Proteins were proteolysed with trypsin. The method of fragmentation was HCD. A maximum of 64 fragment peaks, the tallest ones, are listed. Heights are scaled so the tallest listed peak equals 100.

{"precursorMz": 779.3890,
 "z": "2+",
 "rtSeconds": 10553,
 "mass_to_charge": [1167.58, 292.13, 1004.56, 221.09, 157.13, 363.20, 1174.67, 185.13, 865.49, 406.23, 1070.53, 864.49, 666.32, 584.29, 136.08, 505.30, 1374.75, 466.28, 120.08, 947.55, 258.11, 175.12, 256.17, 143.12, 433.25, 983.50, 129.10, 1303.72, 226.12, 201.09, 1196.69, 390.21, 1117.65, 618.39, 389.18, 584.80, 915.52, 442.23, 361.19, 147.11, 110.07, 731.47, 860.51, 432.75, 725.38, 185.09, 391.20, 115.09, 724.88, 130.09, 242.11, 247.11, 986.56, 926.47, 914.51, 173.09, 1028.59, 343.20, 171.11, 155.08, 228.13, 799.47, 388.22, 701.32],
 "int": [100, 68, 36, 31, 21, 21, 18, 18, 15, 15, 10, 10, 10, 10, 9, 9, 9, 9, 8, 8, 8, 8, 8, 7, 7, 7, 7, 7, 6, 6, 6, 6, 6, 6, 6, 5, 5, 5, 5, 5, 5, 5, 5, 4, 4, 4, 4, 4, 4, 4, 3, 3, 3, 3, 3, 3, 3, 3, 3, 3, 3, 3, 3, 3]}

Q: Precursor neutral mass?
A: Take the m/z, subtract 1.00728, multiply what remains by 2, and you get 1556.763 Da.

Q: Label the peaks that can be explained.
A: [(175.12, "y1 +R"), (390.21, "y4 +GGT"), (666.32, "y6 +FE"), (926.47, "y8 +FI"), (983.50, "y9 +G"), (1070.53, "y10 +S"), (1167.58, "y11 +P"), (221.09, "b2 +YG"), (292.13, "b3 +A"), (391.20, "b4 +V"), (363.20, "a4"), (143.12, "internal-AV-CO"), (171.11, "internal-AV"), (185.09, "internal-PS"), (228.13, "internal-GAV"), (242.11, "internal-PSG"), (389.18, "internal-PSGF"), (120.08, "imm. F"), (136.08, "imm. Y")]

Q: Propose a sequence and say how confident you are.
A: YGAVPSGFIFEGGTR
Probability: 99%
Other possibilities: -
Probably mixed in: AIAEGLGSELLVGTTK/2 at m/z 779.94, with y1 147.11, b2 185.13, b3 256.17, y4 406.23, b5 442.23, y5 505.30, y6 618.39, y7 731.47, y8 860.51, y9 947.55, y10 1004.56, y11 1117.65, y12 1174.67, y13 1303.72, y14 1374.75